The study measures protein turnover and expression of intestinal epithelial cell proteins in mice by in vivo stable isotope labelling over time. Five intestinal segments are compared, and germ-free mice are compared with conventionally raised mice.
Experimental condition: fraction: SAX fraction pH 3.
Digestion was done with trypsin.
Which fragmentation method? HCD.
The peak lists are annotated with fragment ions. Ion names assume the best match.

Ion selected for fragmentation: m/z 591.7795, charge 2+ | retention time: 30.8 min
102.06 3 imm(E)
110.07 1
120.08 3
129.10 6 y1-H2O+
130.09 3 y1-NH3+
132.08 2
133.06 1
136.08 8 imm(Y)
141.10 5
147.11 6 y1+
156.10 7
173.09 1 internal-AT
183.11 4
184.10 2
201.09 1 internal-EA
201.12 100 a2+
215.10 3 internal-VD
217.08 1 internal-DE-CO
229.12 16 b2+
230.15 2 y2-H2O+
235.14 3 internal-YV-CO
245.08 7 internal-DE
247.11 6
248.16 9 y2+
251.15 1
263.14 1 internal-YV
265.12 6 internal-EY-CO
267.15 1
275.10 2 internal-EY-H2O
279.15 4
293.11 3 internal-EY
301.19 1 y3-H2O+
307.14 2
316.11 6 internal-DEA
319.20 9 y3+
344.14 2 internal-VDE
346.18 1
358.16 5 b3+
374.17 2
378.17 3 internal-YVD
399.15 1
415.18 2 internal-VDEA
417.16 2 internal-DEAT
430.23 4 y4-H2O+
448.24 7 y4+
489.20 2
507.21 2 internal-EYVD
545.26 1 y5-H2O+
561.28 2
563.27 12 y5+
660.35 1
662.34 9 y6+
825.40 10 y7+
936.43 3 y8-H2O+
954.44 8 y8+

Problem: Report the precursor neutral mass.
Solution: 1181.544 Da, i.e. (m/z − 1.00728) × 2.

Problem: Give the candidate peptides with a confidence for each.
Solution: DIEYVDEATK (99%)

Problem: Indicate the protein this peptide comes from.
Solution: Epiplakin (Eppk1, Q8R0W0), residues 2099 to 2108.

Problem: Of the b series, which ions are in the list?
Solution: b2 and b3.

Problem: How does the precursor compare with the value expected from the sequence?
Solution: Theory gives m/z 591.7799; the error is then -0.6 ppm.